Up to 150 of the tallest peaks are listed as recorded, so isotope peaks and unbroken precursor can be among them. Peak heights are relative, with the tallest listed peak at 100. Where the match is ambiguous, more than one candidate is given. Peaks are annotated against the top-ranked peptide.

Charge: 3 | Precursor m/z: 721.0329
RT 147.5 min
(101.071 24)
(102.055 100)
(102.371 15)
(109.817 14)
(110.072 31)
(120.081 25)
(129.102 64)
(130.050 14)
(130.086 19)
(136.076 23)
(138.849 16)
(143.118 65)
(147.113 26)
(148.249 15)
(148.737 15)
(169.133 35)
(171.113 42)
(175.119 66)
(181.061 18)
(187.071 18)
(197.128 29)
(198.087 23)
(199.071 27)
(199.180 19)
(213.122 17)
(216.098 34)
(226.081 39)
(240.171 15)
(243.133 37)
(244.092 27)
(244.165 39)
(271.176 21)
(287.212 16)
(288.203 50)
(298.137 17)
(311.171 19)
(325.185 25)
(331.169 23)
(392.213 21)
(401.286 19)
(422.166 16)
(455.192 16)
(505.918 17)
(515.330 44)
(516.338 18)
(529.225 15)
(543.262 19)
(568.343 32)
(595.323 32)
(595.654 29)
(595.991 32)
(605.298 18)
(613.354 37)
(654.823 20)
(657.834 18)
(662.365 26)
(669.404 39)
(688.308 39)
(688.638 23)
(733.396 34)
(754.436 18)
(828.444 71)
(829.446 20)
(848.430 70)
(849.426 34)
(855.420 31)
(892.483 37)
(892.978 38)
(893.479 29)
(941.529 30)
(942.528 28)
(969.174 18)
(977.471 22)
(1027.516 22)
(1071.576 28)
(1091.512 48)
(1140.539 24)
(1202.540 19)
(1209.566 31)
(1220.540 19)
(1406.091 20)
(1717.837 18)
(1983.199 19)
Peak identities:
* 175.119 = y1
* 288.203 = y2
* 401.286 = y3
* 515.330 = y4
* 662.365 = y5
* 733.396 = y6
* 848.430 = y7
* 977.471 = y8
* 1091.512 = y9
* 613.354 = b5
* 828.444 = b7
* 941.529 = b8
* 271.176 = y2-NH3
* 669.404 = y6-CH4SO
* 1027.516 = y9-CH4SO
* 1202.540 = y10-H2O
* 169.133 = b3-H2O^2+
* 101.071 = Q immonium
* 102.055 = E immonium
* 516.338 = y4 M+1
* 829.446 = b7 M+1
* 849.426 = y7 M+1
* 942.528 = b8 M+1
Likeliest peptide: KLLEESQLENEDAM(+15.99)NILR (confidence 99%)
Chemical formula: C90H153N25O34S | Precursor mass error: +1.7 ppm | Bond coverage: 12 of 17 | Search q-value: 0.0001 | Precursor neutral mass: 2160.077 Da | Residues the ladder does not order: K1-E5, S6-Q7

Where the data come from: The sample analysed here came from Brugia malayi. The sample: material: whole worms; time: adult male; treatment: PNGase F deglycosylation in 18O water; extract: total tryptic peptides (no enrichment). Protease for the digest: trypsin. The peptides were measured on Q Exactive.